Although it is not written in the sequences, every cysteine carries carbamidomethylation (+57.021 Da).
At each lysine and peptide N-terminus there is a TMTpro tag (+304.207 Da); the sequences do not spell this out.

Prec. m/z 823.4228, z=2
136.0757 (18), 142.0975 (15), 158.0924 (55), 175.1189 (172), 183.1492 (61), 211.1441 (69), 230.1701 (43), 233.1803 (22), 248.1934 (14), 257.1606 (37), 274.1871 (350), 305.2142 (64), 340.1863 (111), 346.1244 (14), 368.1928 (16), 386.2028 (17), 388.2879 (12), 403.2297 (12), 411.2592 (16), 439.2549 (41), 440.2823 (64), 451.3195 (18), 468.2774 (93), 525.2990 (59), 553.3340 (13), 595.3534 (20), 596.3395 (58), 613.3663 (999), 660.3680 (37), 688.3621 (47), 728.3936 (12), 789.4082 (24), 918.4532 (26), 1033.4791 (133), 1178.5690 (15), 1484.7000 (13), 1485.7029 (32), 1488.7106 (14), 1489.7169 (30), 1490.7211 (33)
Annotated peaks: 136.0757 -> imm. Y, 158.0924 -> y1-17, 175.1189 -> y1, 183.1492 -> PL-28 internal, 211.1441 -> PL internal, 257.1606 -> y2-17, 274.1871 -> y2, 305.2142 -> whole tag, 340.1863 -> PLE internal, 346.1244 -> TED internal, 386.2028 -> y3-17, 403.2297 -> y3, 439.2549 -> PLEV internal, 440.2823 -> a1, 468.2774 -> b1, 525.2990 -> b2, 595.3534 -> y5-18, 596.3395 -> y5-17, 613.3663 -> y5, 660.3680 -> a3, 688.3621 -> b3, 728.3936 -> y6, 789.4082 -> b4, 918.4532 -> b5, 1033.4791 -> b6, 1178.5690 -> y10
What it could be:
  YGYTEDPLEVR [99%]
Formula: C68[13C]7H113N15[15N]2O24 | Intensity explained: 90% | Measured neutral mass: 1644.831 Da | Order taken from the database: P7-L8

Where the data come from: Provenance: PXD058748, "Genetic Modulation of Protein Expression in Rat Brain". Sampled organism(s): Rattus norvegicus. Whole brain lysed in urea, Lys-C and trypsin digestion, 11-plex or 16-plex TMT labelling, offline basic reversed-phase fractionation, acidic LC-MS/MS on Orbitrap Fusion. Experimental condition: material: whole brain. Digestion enzyme: trypsin. Mass spectrometer Orbitrap Fusion, fragmentation HCD.